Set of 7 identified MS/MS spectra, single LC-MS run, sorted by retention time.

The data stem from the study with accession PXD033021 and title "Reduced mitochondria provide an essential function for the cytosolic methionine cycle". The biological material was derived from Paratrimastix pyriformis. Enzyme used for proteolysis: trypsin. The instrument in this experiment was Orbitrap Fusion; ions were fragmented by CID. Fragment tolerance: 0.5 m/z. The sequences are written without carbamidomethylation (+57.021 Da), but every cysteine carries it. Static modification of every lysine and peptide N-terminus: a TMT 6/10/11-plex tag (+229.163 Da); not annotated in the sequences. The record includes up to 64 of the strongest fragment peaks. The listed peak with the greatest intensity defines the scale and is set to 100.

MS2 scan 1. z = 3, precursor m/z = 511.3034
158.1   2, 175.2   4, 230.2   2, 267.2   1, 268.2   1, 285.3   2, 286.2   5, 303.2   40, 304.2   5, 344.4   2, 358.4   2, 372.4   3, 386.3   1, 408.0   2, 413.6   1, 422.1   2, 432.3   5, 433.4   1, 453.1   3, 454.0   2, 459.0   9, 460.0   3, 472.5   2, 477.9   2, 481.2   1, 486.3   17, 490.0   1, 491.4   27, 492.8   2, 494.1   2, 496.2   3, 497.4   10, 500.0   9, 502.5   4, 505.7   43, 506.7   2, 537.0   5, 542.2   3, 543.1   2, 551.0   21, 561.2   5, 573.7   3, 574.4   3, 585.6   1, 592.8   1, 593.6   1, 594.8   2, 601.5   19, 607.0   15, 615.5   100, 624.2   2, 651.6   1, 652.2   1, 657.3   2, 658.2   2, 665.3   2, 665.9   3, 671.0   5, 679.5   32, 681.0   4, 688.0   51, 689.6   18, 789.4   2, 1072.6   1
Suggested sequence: RKVEEEQR
Estimated probability: 99%
Lower-ranked matches: -
Peak assignments:
158.1   2 "n/a", 175.2   4 "y1", 230.2   2 "n/a", 267.2   1 "n/a", 268.2   1 "n/a", 285.3   2 "y2-H2O", 286.2   5 "y2-NH3", 303.2   40 "y2", 304.2   5 "n/a", 344.4   2 "n/a", 358.4   2 "a1", 372.4   3 "b2++", 386.3   1 "n/a", 408.0   2 "n/a", 413.6   1 "n/a", 422.1   2 "b3++", 432.3   5 "y3", 433.4   1 "y3 M+1", 453.1   3 "n/a", 454.0   2 "n/a", 459.0   9 "n/a", 460.0   3 "n/a", 472.5   2 "n/a", 477.9   2 "n/a", 481.2   1 "n/a", 486.3   17 "b4++", 490.0   1 "n/a", 491.4   27 "n/a", 492.8   2 "n/a", 494.1   2 "n/a", 496.2   3 "n/a", 497.4   10 "n/a", 500.0   9 "n/a", 502.5   4 "n/a", 505.7   43 "prec-H2O+++", 506.7   2 "n/a", 537.0   5 "n/a", 542.2   3 "n/a", 543.1   2 "n/a", 551.0   21 "b5++", 561.2   5 "y4", 573.7   3 "y7++", 574.4   3 "n/a", 585.6   1 "n/a", 592.8   1 "n/a", 593.6   1 "n/a", 594.8   2 "n/a", 601.5   19 "n/a", 607.0   15 "n/a", 615.5   100 "b6++", 624.2   2 "n/a", 651.6   1 "n/a", 652.2   1 "n/a", 657.3   2 "n/a", 658.2   2 "n/a", 665.3   2 "n/a", 665.9   3 "n/a", 671.0   5 "n/a", 679.5   32 "b7++", 681.0   4 "n/a", 688.0   51 "n/a", 689.6   18 "n/a", 789.4   2 "n/a", 1072.6   1 "n/a"

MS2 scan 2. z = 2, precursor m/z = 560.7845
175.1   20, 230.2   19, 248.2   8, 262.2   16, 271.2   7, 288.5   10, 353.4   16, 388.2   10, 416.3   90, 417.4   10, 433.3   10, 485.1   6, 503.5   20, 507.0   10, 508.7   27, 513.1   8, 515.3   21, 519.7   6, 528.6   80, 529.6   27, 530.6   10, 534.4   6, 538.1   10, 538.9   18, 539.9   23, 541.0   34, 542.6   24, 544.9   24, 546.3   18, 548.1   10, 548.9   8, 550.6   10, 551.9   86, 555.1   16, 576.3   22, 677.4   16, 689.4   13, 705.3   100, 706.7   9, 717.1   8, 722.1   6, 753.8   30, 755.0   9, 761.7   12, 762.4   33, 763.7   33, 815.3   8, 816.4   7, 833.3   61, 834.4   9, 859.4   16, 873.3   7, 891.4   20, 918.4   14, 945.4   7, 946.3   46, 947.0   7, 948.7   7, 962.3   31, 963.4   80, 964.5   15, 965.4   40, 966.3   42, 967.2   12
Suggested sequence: GECEQLR
Estimated probability: 99%
Lower-ranked matches: -
Peak assignments:
175.1   20 "y1", 230.2   19 "n/a", 248.2   8 "n/a", 262.2   16 "n/a", 271.2   7 "y2-NH3", 288.5   10 "n/a", 353.4   16 "y5++", 388.2   10 "a2", 416.3   90 "y3 or b2", 417.4   10 "n/a", 433.3   10 "n/a", 485.1   6 "n/a", 503.5   20 "n/a", 507.0   10 "n/a", 508.7   27 "n/a", 513.1   8 "n/a", 515.3   21 "n/a", 519.7   6 "n/a", 528.6   80 "n/a", 529.6   27 "n/a", 530.6   10 "n/a", 534.4   6 "n/a", 538.1   10 "n/a", 538.9   18 "n/a", 539.9   23 "n/a", 541.0   34 "n/a", 542.6   24 "n/a", 544.9   24 "n/a", 546.3   18 "n/a", 548.1   10 "a3", 548.9   8 "n/a", 550.6   10 "n/a", 551.9   86 "prec-H2O++", 555.1   16 "n/a", 576.3   22 "b3", 677.4   16 "n/a", 689.4   13 "n/a", 705.3   100 "y5", 706.7   9 "n/a", 717.1   8 "n/a", 722.1   6 "n/a", 753.8   30 "n/a", 755.0   9 "n/a", 761.7   12 "n/a", 762.4   33 "n/a", 763.7   33 "n/a", 815.3   8 "b5-H2O", 816.4   7 "n/a", 833.3   61 "b5", 834.4   9 "n/a", 859.4   16 "n/a", 873.3   7 "n/a", 891.4   20 "n/a", 918.4   14 "n/a", 945.4   7 "n/a", 946.3   46 "b6", 947.0   7 "n/a", 948.7   7 "n/a", 962.3   31 "n/a", 963.4   80 "n/a", 964.5   15 "n/a", 965.4   40 "n/a", 966.3   42 "n/a", 967.2   12 "n/a"

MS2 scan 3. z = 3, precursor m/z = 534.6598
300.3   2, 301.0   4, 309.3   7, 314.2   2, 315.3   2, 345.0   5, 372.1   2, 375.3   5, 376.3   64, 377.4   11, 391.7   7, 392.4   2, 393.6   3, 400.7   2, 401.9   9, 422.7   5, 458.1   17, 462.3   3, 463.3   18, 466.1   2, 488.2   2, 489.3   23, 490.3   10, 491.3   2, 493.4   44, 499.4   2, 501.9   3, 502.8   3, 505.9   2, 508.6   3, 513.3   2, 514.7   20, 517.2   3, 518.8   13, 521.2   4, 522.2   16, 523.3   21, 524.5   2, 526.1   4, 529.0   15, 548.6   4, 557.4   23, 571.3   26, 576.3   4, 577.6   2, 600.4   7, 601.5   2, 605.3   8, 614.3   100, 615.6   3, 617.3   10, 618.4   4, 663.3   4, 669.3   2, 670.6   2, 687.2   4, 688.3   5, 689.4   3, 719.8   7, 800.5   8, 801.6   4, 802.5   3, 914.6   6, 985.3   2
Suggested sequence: ELQSLNAQLK
Estimated probability: 99%
Lower-ranked matches: -
Peak assignments:
300.3   2 "n/a", 301.0   4 "n/a", 309.3   7 "n/a", 314.2   2 "n/a", 315.3   2 "n/a", 345.0   5 "n/a", 372.1   2 "n/a", 375.3   5 "n/a", 376.3   64 "y1", 377.4   11 "y1 M+1", 391.7   7 "n/a", 392.4   2 "n/a", 393.6   3 "n/a", 400.7   2 "n/a", 401.9   9 "y5++", 422.7   5 "n/a", 458.1   17 "b6++ or y6++", 462.3   3 "n/a", 463.3   18 "n/a", 466.1   2 "n/a", 488.2   2 "n/a", 489.3   23 "y2", 490.3   10 "y2 M+1", 491.3   2 "n/a", 493.4   44 "b7++", 499.4   2 "n/a", 501.9   3 "y7++", 502.8   3 "n/a", 505.9   2 "n/a", 508.6   3 "n/a", 513.3   2 "n/a", 514.7   20 "n/a", 517.2   3 "n/a", 518.8   13 "n/a", 521.2   4 "n/a", 522.2   16 "n/a", 523.3   21 "n/a", 524.5   2 "n/a", 526.1   4 "n/a", 529.0   15 "prec-H2O+++", 548.6   4 "n/a", 557.4   23 "b8++", 571.3   26 "n/a", 576.3   4 "n/a", 577.6   2 "n/a", 600.4   7 "n/a", 601.5   2 "n/a", 605.3   8 "n/a", 614.3   100 "b9++", 615.6   3 "n/a", 617.3   10 "y3", 618.4   4 "y3 M+1", 663.3   4 "n/a", 669.3   2 "n/a", 670.6   2 "n/a", 687.2   4 "n/a", 688.3   5 "n/a", 689.4   3 "n/a", 719.8   7 "n/a", 800.5   8 "b5", 801.6   4 "b5 M+1", 802.5   3 "n/a", 914.6   6 "b6", 985.3   2 "n/a"

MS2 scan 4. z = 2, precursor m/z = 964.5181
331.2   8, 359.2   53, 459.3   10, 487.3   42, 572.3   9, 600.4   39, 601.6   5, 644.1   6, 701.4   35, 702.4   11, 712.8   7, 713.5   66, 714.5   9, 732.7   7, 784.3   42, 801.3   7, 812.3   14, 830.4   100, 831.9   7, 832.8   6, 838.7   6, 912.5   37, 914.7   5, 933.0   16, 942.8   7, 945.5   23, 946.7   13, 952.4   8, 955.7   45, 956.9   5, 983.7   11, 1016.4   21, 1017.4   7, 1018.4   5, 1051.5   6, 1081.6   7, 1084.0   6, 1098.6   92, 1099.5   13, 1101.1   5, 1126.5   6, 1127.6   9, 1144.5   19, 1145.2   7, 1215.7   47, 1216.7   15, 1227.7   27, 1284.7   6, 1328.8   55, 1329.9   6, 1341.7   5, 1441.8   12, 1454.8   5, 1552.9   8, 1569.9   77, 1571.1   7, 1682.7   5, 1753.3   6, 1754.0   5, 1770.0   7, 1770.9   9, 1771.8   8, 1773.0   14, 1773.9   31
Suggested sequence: EQILAQADEGGLDIAR
Estimated probability: 99%
Lower-ranked matches: -
Peak assignments:
331.2   8 "a1", 359.2   53 "y3 or b1", 459.3   10 "a2", 487.3   42 "b2", 572.3   9 "a3", 600.4   39 "b3", 601.6   5 "n/a", 644.1   6 "n/a", 701.4   35 "y7", 702.4   11 "y7 M+1", 712.8   7 "n/a", 713.5   66 "b4", 714.5   9 "b4 M+1", 732.7   7 "n/a", 784.3   42 "b5", 801.3   7 "n/a", 812.3   14 "n/a", 830.4   100 "y8", 831.9   7 "n/a", 832.8   6 "n/a", 838.7   6 "n/a", 912.5   37 "b6", 914.7   5 "n/a", 933.0   16 "n/a", 942.8   7 "n/a", 945.5   23 "y9", 946.7   13 "y9 M+1", 952.4   8 "n/a", 955.7   45 "prec-H2O++", 956.9   5 "n/a", 983.7   11 "b7", 1016.4   21 "y10", 1017.4   7 "y10 M+1", 1018.4   5 "n/a", 1051.5   6 "n/a", 1081.6   7 "b8-NH3", 1084.0   6 "n/a", 1098.6   92 "b8", 1099.5   13 "b8 M+1", 1101.1   5 "n/a", 1126.5   6 "y11-H2O", 1127.6   9 "y11-NH3", 1144.5   19 "y11", 1145.2   7 "n/a", 1215.7   47 "y12", 1216.7   15 "y12 M+1", 1227.7   27 "b9", 1284.7   6 "b10", 1328.8   55 "y13", 1329.9   6 "y13 M+1", 1341.7   5 "b11", 1441.8   12 "y14", 1454.8   5 "b12", 1552.9   8 "y15-NH3 or b13-NH3", 1569.9   77 "y15", 1571.1   7 "n/a", 1682.7   5 "n/a", 1753.3   6 "n/a", 1754.0   5 "b15", 1770.0   7 "n/a", 1770.9   9 "n/a", 1771.8   8 "n/a", 1773.0   14 "n/a", 1773.9   31 "n/a"

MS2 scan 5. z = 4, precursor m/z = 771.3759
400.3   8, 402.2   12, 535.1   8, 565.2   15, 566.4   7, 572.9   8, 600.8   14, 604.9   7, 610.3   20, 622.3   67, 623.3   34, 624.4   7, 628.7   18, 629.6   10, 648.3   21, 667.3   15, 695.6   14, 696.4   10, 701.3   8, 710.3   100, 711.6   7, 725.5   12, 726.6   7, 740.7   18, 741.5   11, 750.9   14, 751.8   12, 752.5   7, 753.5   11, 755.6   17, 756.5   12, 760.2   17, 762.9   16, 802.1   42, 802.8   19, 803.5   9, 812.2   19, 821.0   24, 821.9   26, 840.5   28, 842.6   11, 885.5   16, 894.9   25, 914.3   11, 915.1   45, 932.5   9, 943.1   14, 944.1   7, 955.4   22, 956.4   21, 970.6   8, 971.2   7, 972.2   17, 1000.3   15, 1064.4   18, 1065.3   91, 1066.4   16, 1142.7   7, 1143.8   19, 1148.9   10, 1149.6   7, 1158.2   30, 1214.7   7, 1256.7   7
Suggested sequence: IHQYTFSHFPDPQGGGEWFGYLNR
Estimated probability: 99%
Lower-ranked matches: -
Peak assignments:
400.3   8 "n/a", 402.2   12 "y3", 535.1   8 "n/a", 565.2   15 "y4", 566.4   7 "y4 M+1", 572.9   8 "n/a", 600.8   14 "n/a", 604.9   7 "n/a", 610.3   20 "n/a", 622.3   67 "y5", 623.3   34 "y5 M+1", 624.4   7 "n/a", 628.7   18 "n/a", 629.6   10 "n/a", 648.3   21 "b15+++", 667.3   15 "b16+++", 695.6   14 "n/a", 696.4   10 "n/a", 701.3   8 "n/a", 710.3   100 "b17+++", 711.6   7 "n/a", 725.5   12 "n/a", 726.6   7 "n/a", 740.7   18 "y13++", 741.5   11 "n/a", 750.9   14 "n/a", 751.8   12 "n/a", 752.5   7 "n/a", 753.5   11 "n/a", 755.6   17 "n/a", 756.5   12 "n/a", 760.2   17 "n/a", 762.9   16 "n/a", 802.1   42 "b11++", 802.8   19 "n/a", 803.5   9 "n/a", 812.2   19 "n/a", 821.0   24 "n/a", 821.9   26 "n/a", 840.5   28 "n/a", 842.6   11 "n/a", 885.5   16 "n/a", 894.9   25 "n/a", 914.3   11 "y23+++ or b13++", 915.1   45 "n/a", 932.5   9 "n/a", 943.1   14 "b14++", 944.1   7 "n/a", 955.4   22 "y7", 956.4   21 "n/a", 970.6   8 "n/a", 971.2   7 "n/a", 972.2   17 "n/a", 1000.3   15 "b16++", 1064.4   18 "b17++", 1065.3   91 "n/a", 1066.4   16 "n/a", 1142.7   7 "n/a", 1143.8   19 "n/a", 1148.9   10 "n/a", 1149.6   7 "n/a", 1158.2   30 "n/a", 1214.7   7 "n/a", 1256.7   7 "n/a"

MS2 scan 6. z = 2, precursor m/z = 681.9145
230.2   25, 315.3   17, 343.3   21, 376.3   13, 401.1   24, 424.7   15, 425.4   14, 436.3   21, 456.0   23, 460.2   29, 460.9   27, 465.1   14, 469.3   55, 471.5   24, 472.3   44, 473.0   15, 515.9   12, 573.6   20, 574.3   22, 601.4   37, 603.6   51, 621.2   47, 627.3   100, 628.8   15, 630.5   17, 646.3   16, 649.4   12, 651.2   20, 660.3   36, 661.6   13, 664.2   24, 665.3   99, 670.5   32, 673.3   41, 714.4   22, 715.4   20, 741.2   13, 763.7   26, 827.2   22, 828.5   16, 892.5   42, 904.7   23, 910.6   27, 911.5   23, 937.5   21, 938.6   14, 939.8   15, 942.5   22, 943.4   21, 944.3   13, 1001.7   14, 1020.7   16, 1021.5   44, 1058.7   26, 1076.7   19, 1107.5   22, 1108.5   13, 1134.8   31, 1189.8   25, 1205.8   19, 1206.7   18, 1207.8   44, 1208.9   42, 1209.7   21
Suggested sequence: IEEILTFLR
Estimated probability: 90%
Lower-ranked matches: -
Peak assignments:
230.2   25 "n/a", 315.3   17 "a1", 343.3   21 "b1", 376.3   13 "n/a", 401.1   24 "n/a", 424.7   15 "n/a", 425.4   14 "n/a", 436.3   21 "n/a", 456.0   23 "n/a", 460.2   29 "n/a", 460.9   27 "n/a", 465.1   14 "n/a", 469.3   55 "n/a", 471.5   24 "n/a", 472.3   44 "b2", 473.0   15 "n/a", 515.9   12 "n/a", 573.6   20 "n/a", 574.3   22 "n/a", 601.4   37 "b3", 603.6   51 "n/a", 621.2   47 "n/a", 627.3   100 "n/a", 628.8   15 "n/a", 630.5   17 "n/a", 646.3   16 "n/a", 649.4   12 "y5", 651.2   20 "n/a", 660.3   36 "n/a", 661.6   13 "n/a", 664.2   24 "n/a", 665.3   99 "n/a", 670.5   32 "n/a", 673.3   41 "prec-H2O++", 714.4   22 "b4", 715.4   20 "n/a", 741.2   13 "n/a", 763.7   26 "n/a", 827.2   22 "n/a", 828.5   16 "n/a", 892.5   42 "n/a", 904.7   23 "n/a", 910.6   27 "b6-H2O", 911.5   23 "n/a", 937.5   21 "n/a", 938.6   14 "n/a", 939.8   15 "n/a", 942.5   22 "n/a", 943.4   21 "n/a", 944.3   13 "n/a", 1001.7   14 "n/a", 1020.7   16 "y8", 1021.5   44 "n/a", 1058.7   26 "n/a", 1076.7   19 "n/a", 1107.5   22 "n/a", 1108.5   13 "n/a", 1134.8   31 "n/a", 1189.8   25 "n/a", 1205.8   19 "n/a", 1206.7   18 "n/a", 1207.8   44 "n/a", 1208.9   42 "n/a", 1209.7   21 "n/a"

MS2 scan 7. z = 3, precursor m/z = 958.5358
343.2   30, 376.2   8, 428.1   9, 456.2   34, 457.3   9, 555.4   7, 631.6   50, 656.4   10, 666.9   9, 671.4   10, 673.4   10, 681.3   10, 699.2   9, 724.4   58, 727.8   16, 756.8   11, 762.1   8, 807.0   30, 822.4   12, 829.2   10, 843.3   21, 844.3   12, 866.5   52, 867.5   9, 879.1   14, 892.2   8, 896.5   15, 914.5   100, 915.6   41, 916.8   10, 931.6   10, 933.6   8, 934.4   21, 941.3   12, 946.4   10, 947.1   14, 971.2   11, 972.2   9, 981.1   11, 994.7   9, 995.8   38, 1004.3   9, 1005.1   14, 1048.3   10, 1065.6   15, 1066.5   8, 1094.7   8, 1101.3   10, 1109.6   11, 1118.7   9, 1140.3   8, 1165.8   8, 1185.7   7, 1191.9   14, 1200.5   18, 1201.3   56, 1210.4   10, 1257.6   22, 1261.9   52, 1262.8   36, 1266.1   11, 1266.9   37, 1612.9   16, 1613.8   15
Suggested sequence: AWWGLAPGASDLGTPVAQPLTVLPAR
Estimated probability: 99%
Lower-ranked matches: -
Peak assignments:
343.2   30 "y3", 376.2   8 "n/a", 428.1   9 "n/a", 456.2   34 "y4", 457.3   9 "y4 M+1", 555.4   7 "y5", 631.6   50 "y12++", 656.4   10 "y6", 666.9   9 "n/a", 671.4   10 "n/a", 673.4   10 "b3", 681.3   10 "n/a", 699.2   9 "n/a", 724.4   58 "n/a", 727.8   16 "n/a", 756.8   11 "b13++", 762.1   8 "n/a", 807.0   30 "b14++", 822.4   12 "n/a", 829.2   10 "n/a", 843.3   21 "b5", 844.3   12 "b5 M+1", 866.5   52 "y8", 867.5   9 "y8 M+1", 879.1   14 "n/a", 892.2   8 "n/a", 896.5   15 "n/a", 914.5   100 "b6", 915.6   41 "b6 M+1", 916.8   10 "n/a", 931.6   10 "n/a", 933.6   8 "n/a", 934.4   21 "n/a", 941.3   12 "n/a", 946.4   10 "n/a", 947.1   14 "n/a", 971.2   11 "n/a", 972.2   9 "n/a", 981.1   11 "n/a", 994.7   9 "y9", 995.8   38 "b18-H2O++", 1004.3   9 "n/a", 1005.1   14 "n/a", 1048.3   10 "n/a", 1065.6   15 "y10", 1066.5   8 "y10 M+1", 1094.7   8 "n/a", 1101.3   10 "y23++", 1109.6   11 "b20++", 1118.7   9 "n/a", 1140.3   8 "n/a", 1165.8   8 "n/a", 1185.7   7 "n/a", 1191.9   14 "n/a", 1200.5   18 "n/a", 1201.3   56 "n/a", 1210.4   10 "n/a", 1257.6   22 "n/a", 1261.9   52 "y12", 1262.8   36 "y12 M+1", 1266.1   11 "b23++", 1266.9   37 "n/a", 1612.9   16 "b14", 1613.8   15 "b14 M+1"